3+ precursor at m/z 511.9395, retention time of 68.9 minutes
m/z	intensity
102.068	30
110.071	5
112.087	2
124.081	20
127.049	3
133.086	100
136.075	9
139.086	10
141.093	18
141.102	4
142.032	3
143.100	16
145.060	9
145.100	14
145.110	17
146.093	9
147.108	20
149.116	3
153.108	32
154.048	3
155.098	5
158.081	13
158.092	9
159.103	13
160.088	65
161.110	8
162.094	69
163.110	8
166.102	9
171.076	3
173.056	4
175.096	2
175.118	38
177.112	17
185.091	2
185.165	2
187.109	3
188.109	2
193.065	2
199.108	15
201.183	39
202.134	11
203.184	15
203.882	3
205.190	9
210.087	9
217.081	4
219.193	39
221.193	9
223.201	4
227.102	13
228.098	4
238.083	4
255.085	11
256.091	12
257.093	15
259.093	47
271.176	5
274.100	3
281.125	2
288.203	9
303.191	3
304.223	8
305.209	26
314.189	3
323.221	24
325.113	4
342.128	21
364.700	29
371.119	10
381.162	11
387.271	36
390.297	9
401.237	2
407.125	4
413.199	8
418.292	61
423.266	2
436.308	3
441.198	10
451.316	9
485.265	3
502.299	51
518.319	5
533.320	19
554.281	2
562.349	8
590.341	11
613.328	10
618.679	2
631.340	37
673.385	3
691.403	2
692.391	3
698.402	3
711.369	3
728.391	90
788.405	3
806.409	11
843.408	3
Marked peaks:
- 112.09: imm(R-NH3)
- 158.09: y1-NH3+
- 175.12: y1+
- 256.09: internal N[+0.9840]GT-H2O
- 271.18: y2-NH3+
- 274.10: internal N[+0.9840]GT
- 288.20: y2+
- 342.13: internal DPE
- 364.70: y6++
- 387.27: y3+
- 390.30: a1+
- 418.29: b1+
- 441.20: internal PEDV
- 485.27: y4-NH3+
- 502.30: y4+
- 533.32: b2+
- 554.28: internal PEDVI
- 562.35: a3+
- 590.34: b3+
- 613.33: y5-H2O+
- 631.34: y5+
- 673.39: b4-H2O+
- 691.40: b4+
- 711.37: y6-NH3+
- 728.39: y6+
- 788.41: b5-H2O+
- 806.41: b5+
- 843.41: y7+
Putative peptide: [+304.2054]-LN[+0.9840]GTDPEDVIR (secure)
PTMs: an iTRAQ 8-plex tag on the N-terminus and deamidation on N2; Share of listed intensity explained: 35%; Bonds covered: 10 of 10; Observed mass: 1532.797 Da; Residues whose order the peaks leave open: none

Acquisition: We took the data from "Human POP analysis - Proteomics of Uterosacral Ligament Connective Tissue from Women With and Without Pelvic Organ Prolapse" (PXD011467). This one is from Homo sapiens. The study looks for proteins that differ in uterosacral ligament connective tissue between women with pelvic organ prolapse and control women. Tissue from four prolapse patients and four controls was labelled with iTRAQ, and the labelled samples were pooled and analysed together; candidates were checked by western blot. Recorded for this sample: material: uterosacral ligament connective tissue. The digestion used trypsin. Spectrometer: Q Exactive.